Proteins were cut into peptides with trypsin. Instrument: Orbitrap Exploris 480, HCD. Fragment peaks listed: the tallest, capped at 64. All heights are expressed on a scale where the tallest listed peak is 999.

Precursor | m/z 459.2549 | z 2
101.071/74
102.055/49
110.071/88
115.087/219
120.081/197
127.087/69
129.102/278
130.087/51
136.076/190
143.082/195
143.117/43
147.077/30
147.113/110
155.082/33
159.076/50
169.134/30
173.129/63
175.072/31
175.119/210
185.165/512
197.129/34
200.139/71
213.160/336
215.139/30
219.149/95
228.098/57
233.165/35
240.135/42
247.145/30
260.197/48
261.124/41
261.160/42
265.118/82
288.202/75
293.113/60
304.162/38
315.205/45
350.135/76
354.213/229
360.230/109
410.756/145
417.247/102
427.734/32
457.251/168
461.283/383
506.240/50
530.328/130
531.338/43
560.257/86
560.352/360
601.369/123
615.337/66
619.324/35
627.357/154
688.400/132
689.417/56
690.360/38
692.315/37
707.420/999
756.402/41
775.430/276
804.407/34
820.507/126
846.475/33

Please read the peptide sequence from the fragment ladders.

Precursor: m/z 459.2549; charge: 2+; neutral mass: 916.495 Da.

y series, reading in from the C-terminus, initial value water plus a proton (19.018):
y1 175.119: +156.101 = R
y2 304.162: +129.043 = E
y3 417.247: +113.085 = L/I
y4 530.328: +113.081 = L/I
y5 601.369: +71.041 = A
y6 688.400: +87.031 = S
y7 775.430: +87.030 = S
y8 846.475: +71.045 = A
Difference between MH+ and the last y ion: 71.03 = A

It matches AASSAILER, which is 916.498 Da by calculation. The steps do not tell L from I, so the letters chosen there are not shown by the ladders.

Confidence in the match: confident, 99%
What each peak is: 775.430 y7; 115.087 a2; 175.119 y1; 143.082 b2; 688.400 y6; 530.328 y4; 601.369 y5; 417.247 y3; 102.055 imm. E; 304.162 y2; 846.475 y8